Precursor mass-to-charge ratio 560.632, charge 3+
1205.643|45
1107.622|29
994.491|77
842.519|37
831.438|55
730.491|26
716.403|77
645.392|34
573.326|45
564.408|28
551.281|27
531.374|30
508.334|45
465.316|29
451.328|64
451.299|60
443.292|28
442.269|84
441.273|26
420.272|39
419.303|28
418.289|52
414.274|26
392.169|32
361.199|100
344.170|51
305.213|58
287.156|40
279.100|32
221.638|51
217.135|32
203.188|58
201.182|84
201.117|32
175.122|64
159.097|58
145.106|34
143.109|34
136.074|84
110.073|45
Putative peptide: [+304.2054]-HMIYDLIEWR - 99%
PTMs: an iTRAQ 8-plex tag on the N-terminus; Calculated mass: 1678.8808 Da; Bonds covered: 7 of 9; Protein match: Dedicator of cytokinesis 1 (DOCK1, A0ABI7X6X3); Protein's organism: Felis catus; Precursor neutral mass: 1678.874 Da; Residues the ladder does not order: L6-E8
Peak annotations:
1205.643|45 = unknown
1107.622|29 = unknown
994.491|77 = y7+
842.519|37 = unknown
831.438|55 = y6+
730.491|26 = unknown
716.403|77 = y5+
645.392|34 = unknown
573.326|45 = unknown
564.408|28 = unknown
551.281|27 = unknown
531.374|30 = unknown
508.334|45 = unknown
465.316|29 = unknown
451.328|64 = unknown
451.299|60 = unknown
443.292|28 = unknown
442.269|84 = b1+
441.273|26 = unknown
420.272|39 = unknown
419.303|28 = unknown
418.289|52 = unknown
414.274|26 = a1+
392.169|32 = unknown
361.199|100 = y2+
344.170|51 = y2-NH3+
305.213|58 = tag ion
287.156|40 = b2++
279.100|32 = unknown
221.638|51 = b1++
217.135|32 = unknown
203.188|58 = unknown
201.182|84 = unknown
201.117|32 = unknown
175.122|64 = y1+
159.097|58 = unknown
145.106|34 = unknown
143.109|34 = unknown
136.074|84 = imm(Y)
110.073|45 = imm(H)

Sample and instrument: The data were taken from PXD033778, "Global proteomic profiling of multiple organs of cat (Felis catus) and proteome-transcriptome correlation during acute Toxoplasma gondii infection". The origin of the sample is Felis catus. Experimental condition: time: 7 days post-infection. Proteolytic enzyme: trypsin. Instrument of acquisition: TripleTOF 5600.